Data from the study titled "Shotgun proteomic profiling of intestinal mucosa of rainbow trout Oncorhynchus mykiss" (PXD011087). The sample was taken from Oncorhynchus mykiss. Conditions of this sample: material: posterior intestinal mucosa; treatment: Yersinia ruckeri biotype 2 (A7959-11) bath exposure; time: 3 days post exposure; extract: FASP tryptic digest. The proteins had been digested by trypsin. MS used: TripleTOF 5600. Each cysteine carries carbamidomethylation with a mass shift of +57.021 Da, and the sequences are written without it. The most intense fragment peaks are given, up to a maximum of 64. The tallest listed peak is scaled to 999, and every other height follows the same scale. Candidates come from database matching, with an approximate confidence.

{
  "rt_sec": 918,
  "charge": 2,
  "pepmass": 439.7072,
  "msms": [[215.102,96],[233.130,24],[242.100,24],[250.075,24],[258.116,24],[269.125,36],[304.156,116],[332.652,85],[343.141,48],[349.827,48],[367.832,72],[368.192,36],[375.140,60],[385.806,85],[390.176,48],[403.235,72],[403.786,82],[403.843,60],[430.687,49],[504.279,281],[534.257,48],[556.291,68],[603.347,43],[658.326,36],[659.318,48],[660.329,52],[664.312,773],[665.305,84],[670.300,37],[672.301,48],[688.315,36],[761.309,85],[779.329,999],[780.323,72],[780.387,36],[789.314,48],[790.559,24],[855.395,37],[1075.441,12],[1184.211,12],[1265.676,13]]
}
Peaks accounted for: 304.16 is y2+ +ER | 403.24 is y3+ +V | 504.28 is y4+ +T | 664.31 is y5+ +C | 332.65 is y5++ | 779.33 is y6+ +D | 390.18 is y6++ | 215.10 is b2+ +VD | 375.14 is b3+ +C
Suggested sequence: VDCTVER
Estimated confidence: 99%
Alternatives: none
Elemental formula: C34H59N11O14S | Theoretical neutral mass: 877.3964 Da | Mass error: +4.0 ppm | Share of listed intensity explained: 64% | Bonds covered: 5 of 6 | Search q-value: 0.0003 | Order not shown by the fragments: E6-R7